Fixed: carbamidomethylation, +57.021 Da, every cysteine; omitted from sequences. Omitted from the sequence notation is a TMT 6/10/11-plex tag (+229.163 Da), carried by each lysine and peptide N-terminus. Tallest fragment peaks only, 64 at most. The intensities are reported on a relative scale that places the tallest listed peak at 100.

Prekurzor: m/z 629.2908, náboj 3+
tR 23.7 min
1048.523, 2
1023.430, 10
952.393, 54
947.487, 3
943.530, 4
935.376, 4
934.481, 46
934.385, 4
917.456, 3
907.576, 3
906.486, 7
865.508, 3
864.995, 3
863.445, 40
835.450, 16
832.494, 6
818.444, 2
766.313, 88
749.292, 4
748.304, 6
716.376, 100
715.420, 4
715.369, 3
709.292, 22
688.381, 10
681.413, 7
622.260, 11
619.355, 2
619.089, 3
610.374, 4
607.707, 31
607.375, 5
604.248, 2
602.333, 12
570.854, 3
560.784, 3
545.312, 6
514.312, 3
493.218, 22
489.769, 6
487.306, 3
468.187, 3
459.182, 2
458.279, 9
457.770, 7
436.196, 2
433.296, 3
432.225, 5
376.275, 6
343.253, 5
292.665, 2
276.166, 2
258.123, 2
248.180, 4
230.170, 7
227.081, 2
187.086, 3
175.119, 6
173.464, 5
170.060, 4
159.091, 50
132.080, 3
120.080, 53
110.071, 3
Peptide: LDSGNFAWGSEGCTR [0.99]
Formula: C77[13C]4H121N22[15N]O27S | Monoisotopic mass: 1884.8628 Da | Error: -6.5 ppm | Explained intensity: 79% | Bonds covered: 14 of 14 | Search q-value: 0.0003 | Protein: 40S ribosomal protein S8 (CTHT_0005360, G0RY45) | Protein positions: 60-74 | Taxon: Chaetomium thermophilum | Observed mass: 1884.851 Da | Residues whose order the peaks leave open: none
Identified fragments:
y1 175.119
y2 276.166
y3 436.196
y4 493.218
y5 622.260
y6 709.292
y7 766.313
y8 952.393
y9 1023.430
b1 343.253
b2 458.279
b3 545.312
b4 602.333
b5 716.376
b6 863.445
b7 934.481
y5-H2O 604.248
y7-H2O 748.304
y7-NH3 749.292
y8-H2O 934.385
y8-NH3²⁺ 468.187
b7-NH3 917.456
a5 688.381
a6 835.450
a7 906.486
int. AW 258.123
Imm-F 120.080
Imm-W 159.091
whole tag 230.170

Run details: organism=Thermochaetoides thermophila. Experimental condition: strain: CGMCC 3.17990; material: mycelium; medium: CCM medium; time: 3 days growth; temperature: 30, 50 and 55 °C mixed in one TMT set; fraction: 1. For digestion, trypsin was used. Peptides were fragmented with HCD and the spectra were recorded on Q Exactive Plus.